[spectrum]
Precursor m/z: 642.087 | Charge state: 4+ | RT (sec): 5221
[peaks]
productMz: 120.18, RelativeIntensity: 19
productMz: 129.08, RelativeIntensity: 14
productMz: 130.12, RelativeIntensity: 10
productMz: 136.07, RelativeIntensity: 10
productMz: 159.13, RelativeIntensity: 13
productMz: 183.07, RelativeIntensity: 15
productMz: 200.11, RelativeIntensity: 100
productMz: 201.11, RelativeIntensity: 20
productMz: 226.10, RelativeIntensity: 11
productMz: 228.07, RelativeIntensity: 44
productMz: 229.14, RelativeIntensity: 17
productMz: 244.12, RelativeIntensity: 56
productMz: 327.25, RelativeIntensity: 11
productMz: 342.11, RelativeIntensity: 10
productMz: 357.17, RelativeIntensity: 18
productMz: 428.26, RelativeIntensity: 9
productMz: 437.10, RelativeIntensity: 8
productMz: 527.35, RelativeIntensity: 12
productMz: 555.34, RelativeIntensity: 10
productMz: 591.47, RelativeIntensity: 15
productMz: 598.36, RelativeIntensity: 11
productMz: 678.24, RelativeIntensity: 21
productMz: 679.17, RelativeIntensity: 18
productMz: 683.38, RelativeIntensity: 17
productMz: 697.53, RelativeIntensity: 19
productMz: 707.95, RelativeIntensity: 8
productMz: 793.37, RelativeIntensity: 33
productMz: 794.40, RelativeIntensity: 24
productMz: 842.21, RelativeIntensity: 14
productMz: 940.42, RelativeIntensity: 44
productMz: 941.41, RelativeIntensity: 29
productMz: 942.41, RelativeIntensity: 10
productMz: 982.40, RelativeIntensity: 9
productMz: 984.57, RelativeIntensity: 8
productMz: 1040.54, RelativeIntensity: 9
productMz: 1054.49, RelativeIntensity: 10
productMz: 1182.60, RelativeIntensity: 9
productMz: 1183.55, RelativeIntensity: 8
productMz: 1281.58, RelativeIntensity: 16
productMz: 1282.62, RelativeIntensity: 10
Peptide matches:
  NIVEAAAVRDISEASVFDSYALPK: fairly confident, 90%
Molecular formula: C114H181N29O38; Monoisotopic mass: 2564.3122 Da; Intensity explained: 62%; Cleavages seen: 11 of 23; Observed mass: 2564.319 Da
Marked peaks:
  120.18 F immonium
  129.08 y1-H2O
  136.07 Y immonium
  200.11 a2
  226.10 y2-H2O
  228.07 b2
  244.12 y2
  327.25 b3
  357.17 y3
  428.26 y4
  527.35 b5
  591.47 y5
  598.36 b6
  678.24 y6
  793.37 y7
  940.42 y8
  941.41 y8 M+1
  984.57 y18++

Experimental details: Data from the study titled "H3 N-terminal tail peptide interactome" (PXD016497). Species sampled: Xenopus laevis. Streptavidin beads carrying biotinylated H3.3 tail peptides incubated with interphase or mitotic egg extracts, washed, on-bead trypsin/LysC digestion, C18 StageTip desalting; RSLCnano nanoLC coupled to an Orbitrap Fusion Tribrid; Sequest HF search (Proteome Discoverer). Recorded for this sample: material: egg extract; extract: biotinylated H3.3 N-terminal tail peptide pull-down, streptavidin beads. Digest: trypsin. Peptide fragmentation: HCD. MS2 resolution: low (0.5 m/z tolerance).